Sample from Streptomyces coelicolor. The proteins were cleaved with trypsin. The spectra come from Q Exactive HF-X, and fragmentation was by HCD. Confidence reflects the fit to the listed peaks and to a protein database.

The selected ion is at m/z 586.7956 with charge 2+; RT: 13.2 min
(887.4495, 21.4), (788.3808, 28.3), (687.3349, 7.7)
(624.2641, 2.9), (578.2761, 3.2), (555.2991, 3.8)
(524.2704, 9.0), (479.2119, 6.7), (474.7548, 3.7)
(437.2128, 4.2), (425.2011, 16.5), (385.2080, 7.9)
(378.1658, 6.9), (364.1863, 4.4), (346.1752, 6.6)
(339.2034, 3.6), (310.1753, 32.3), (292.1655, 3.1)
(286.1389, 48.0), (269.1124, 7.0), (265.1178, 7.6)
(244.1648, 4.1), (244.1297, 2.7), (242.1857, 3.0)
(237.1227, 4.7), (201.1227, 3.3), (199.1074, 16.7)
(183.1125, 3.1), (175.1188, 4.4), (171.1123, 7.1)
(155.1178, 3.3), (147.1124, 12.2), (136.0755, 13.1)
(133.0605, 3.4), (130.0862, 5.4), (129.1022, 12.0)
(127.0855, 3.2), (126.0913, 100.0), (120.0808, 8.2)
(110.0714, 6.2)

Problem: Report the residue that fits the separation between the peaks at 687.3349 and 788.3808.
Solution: The spacing comes out at 101.0459. That corresponds to threonine (T), residue mass 101.0477.

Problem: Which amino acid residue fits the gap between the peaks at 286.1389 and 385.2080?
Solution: The spacing of 99.0691 matches valine (V), whose residue mass is 99.0684.

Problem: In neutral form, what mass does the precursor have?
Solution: 1171.577 Da, calculated as (m/z − 1.00728) × 2.

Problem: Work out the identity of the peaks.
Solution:
- 147.11: y1 +K
- 310.18: y2 +Y
- 425.20: y3 +D
- 524.27: y4 +V
- 687.33: y5 +Y
- 788.38: y6 +T
- 887.45: y7 +V
- 286.14: b2 +DK(+42.01)
- 385.21: b3 +V
- 129.10: y1-H2O
- 130.09: y1-NH3
- 292.17: y2-H2O
- 269.11: b2-NH3
- 578.28: precursor-NH3^2
- 183.11: int(VT-H2O)
- 201.12: int(VT)
- 237.12: int(TY-CO)
- 265.12: int(TY)
- 346.18: int(VTY-H2O)
- 364.19: int(VTY)
- 378.17: int(YVD)
- 479.21: int(TYVD)
- 126.09: imm(K(ac)-NH3)
- 136.08: imm(Y)

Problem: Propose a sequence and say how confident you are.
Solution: DK(+42.01)VTYVDYK, almost certain

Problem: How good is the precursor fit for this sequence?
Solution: The calculated m/z comes out at 586.7953, for an error of +0.5 ppm.

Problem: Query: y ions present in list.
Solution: y1, y2, y3, y4, y5, y6 and y7.